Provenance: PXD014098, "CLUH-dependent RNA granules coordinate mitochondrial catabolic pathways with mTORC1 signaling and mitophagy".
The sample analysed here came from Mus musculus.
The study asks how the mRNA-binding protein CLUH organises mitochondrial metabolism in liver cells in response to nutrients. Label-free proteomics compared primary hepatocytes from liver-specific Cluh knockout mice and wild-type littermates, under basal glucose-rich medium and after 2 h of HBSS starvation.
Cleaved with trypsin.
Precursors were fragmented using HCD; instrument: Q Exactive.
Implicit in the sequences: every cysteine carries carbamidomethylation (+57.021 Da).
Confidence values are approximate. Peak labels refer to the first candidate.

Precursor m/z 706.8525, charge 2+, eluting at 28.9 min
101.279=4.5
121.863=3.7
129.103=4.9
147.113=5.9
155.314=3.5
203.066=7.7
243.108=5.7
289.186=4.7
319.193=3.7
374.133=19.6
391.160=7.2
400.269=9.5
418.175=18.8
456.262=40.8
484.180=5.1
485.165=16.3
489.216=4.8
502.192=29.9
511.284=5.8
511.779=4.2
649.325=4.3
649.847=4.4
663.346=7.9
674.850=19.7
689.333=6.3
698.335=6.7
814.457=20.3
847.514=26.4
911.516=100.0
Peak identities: 147.113: y1 | 400.269: y3 | 814.457: y7 | 911.516: y8 | 456.262: y8²⁺ | 203.066: b2 | 374.133: b4 | 502.192: b5 | 129.103: y1-H2O | 847.514: y8-CH4SO | 511.779: y9-NH3²⁺ | 484.180: b5-H2O | 485.165: b5-NH3 | 674.850: precursor-CH4SO²⁺ | 698.335: precursor-NH3²⁺ | 243.108: internal NQ
Best hit: DSGNQPPAM(+15.99)VPRK - almost certain, 99%
Modifications: oxidation on M9; Molecular formula: C58H97N19O20S; Calculated mass: 1411.6878 Da; Precursor mass error: +1.9 ppm; Explained intensity: 80%; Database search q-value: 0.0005; Protein's organism: Mus musculus; Residues whose order the peaks leave open: D1-S2, G3-N4, P7-V10, P11-R12